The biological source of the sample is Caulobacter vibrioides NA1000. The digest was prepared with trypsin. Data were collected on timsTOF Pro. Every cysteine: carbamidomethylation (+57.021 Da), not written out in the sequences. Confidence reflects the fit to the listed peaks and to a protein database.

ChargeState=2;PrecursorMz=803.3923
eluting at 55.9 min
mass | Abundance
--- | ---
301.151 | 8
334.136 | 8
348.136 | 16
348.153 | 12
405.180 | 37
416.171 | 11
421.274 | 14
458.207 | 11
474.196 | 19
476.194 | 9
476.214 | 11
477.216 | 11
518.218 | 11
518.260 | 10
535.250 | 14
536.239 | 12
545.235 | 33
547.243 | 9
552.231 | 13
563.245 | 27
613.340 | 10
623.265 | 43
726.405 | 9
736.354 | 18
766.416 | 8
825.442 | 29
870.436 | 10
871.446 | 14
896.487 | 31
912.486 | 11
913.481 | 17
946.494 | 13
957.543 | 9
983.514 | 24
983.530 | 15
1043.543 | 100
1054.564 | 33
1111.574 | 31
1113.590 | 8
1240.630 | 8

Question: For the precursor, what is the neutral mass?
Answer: 1604.770 Da, i.e. (m/z − 1.00728) × 2.

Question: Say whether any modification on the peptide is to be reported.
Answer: No, none.

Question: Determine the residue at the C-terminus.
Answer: E, glutamate.

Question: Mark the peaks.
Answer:
y_10: 1043.543
y_6: 623.265
b_4: 405.180
b_11: 1054.564
b_6-H2O: 545.235
b_12: 1111.574
b_6: 563.245
b_10: 983.514
y_7: 736.354
y_3: 348.136
a_6: 535.250
y_5: 552.231
y_9: 946.494
internal FEA: 348.153
b_5: 476.214
b_5-H2O: 458.207
b_9: 870.436
b_13-H2O: 1240.630

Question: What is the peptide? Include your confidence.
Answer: AAFDASPPLLAGFEAE
Est. probability: 99%

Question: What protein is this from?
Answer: Protein-L-isoaspartate O-methyltransferase (CCNA_01378, A0A0H3C774), residues 170 to 185.

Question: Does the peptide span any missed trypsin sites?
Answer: The peptide contains none.

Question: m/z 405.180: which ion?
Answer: Ion b_4 is the peak at m/z 405.180: the first 4 residues (AAFD), charge 1+.

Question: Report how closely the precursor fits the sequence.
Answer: Against the calculated m/z of 803.3934, the error is -1.4 ppm.